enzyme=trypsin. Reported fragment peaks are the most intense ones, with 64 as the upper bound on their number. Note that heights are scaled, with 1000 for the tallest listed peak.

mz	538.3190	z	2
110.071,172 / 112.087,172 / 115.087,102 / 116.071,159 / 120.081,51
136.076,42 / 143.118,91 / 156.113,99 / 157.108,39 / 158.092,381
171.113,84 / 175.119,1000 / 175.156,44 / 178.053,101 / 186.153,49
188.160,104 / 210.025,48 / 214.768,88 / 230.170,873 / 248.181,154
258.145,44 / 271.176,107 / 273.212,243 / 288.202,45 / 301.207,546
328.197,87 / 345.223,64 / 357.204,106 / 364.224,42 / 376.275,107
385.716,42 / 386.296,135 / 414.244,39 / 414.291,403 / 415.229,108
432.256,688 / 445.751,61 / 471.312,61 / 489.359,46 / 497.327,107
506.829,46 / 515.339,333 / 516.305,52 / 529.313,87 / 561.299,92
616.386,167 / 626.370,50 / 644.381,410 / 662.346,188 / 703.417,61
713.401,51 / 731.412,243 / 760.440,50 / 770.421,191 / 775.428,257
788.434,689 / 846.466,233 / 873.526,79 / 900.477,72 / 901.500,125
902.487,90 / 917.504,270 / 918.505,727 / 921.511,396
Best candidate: (tmt)-AITESGLR (very strong, 99%)
Modifications: a TMT 6/10/11-plex tag on the N-terminus; Chemical formula: C43[13C]4H83N12[15N]O15; Monoisotopic mass: 1074.6236 Da; Precursor mass error: -0.2 ppm; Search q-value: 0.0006; Neutral mass: 1074.623 Da
Fragment annotation: 112.087 = Imm-R-NH3; 143.118 = int(GL-CO); 157.108 = y1-H2O; 158.092 = y1-NH3; 171.113 = int(GL); 175.119 = y1; 230.170 = tag ion; 258.145 = int(SGL); 271.176 = y2-NH3; 273.212 = a1; 288.202 = y2; 301.207 = b1; 328.197 = y3-NH3; 345.223 = y3; 386.296 = a2; 414.244 = y4-H2O; 414.291 = b2; 415.229 = y4-NH3; 432.256 = y4; 497.327 = b3-H2O; 515.339 = b3; 529.313 = precursor-H2O^2; 561.299 = y5; 616.386 = a4; 626.370 = b4-H2O; 644.381 = b4; 662.346 = y6; 703.417 = a5; 713.401 = b5-H2O; 731.412 = b5; 760.440 = a6; 770.421 = b6-H2O; 775.428 = y7; 788.434 = b6